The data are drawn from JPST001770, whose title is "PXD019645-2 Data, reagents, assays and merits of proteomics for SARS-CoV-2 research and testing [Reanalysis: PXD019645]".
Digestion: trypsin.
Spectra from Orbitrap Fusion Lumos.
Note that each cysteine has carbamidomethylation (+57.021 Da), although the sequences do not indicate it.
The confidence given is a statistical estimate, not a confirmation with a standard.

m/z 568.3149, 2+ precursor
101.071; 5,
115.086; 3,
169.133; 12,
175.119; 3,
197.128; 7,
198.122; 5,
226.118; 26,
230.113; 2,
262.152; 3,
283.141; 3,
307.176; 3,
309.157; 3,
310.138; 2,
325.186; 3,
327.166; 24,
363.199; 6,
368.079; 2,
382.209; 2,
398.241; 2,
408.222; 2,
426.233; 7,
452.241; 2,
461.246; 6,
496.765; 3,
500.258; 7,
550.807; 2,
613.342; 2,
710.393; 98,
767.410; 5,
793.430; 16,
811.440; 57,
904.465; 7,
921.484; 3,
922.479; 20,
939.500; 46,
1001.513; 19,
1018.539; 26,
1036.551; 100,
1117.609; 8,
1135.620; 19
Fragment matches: 1036.551 [y9], 710.393 [y6], 811.440 [y7], 939.500 [y8], 226.118 [PQ internal], 1018.539 [y9-18], 327.166 [PQT internal], 922.479 [y8-17], 1135.620 [p], 793.430 [y7-18], 169.133 [a2], 197.128 [b2], 500.258 [y4], 426.233 [b4], 461.246 [y8-18^2+], 363.199 [y3], 198.122 [PQ-28 internal], 101.071 [imm. Q], 307.176 [y5^2+], 325.186 [b3], 175.119 [y1], 921.484 [y8-18], 309.157 [PQT-18 internal], 262.152 [y2], 613.342 [y5], 398.241 [a4], 230.113 [QT internal], 408.222 [b4-18]
Candidate sequences:
1. VPQTPLHTSR | 0.99
Theoretical neutral mass: 1134.6146 Da
Precursor error: +0.6 ppm
Intensity explained: 90%
Measured neutral mass: 1134.615 Da
Stretches of unproven order: none